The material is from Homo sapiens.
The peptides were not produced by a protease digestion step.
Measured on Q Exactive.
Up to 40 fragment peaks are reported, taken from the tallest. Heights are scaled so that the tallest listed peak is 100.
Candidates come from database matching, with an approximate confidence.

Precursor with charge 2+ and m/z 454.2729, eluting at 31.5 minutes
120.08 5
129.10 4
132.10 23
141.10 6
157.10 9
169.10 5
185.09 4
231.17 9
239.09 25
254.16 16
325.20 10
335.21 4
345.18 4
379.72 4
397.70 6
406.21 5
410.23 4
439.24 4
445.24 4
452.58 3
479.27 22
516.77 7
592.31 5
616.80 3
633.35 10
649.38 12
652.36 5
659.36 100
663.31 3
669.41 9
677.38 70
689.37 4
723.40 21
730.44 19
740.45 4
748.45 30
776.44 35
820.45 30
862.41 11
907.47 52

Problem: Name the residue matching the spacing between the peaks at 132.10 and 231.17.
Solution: Here the gap is 99.07, a match for valine (V) with its residue mass of 99.07.

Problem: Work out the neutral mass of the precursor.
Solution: The expression (m/z − 1.00728) × 2 evaluates to 906.531 Da.

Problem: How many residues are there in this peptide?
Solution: Number of residues: 9.

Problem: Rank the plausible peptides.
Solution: RPAPGPTVL
Estimated confidence: 0.99

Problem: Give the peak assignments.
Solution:
y(1)	132.10
y(2)	231.17
b(2)	254.16
b(3)	325.20
b(5)	479.27
b(7)	677.38
b(8)	776.44
b(7)-H2O	659.36
b(8)-H2O 2+	379.72
a(7)	649.38
a(8)	748.45
int(PA-CO)	141.10
int(PA)	169.10

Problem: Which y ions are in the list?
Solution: y1 and y2.

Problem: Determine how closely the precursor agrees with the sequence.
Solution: Error in ppm: +2.8 (calculated m/z 454.2716).

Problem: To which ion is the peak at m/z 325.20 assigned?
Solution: m/z 325.20 corresponds to b(3), i.e. the first 3 residues (RPA), charge 1+.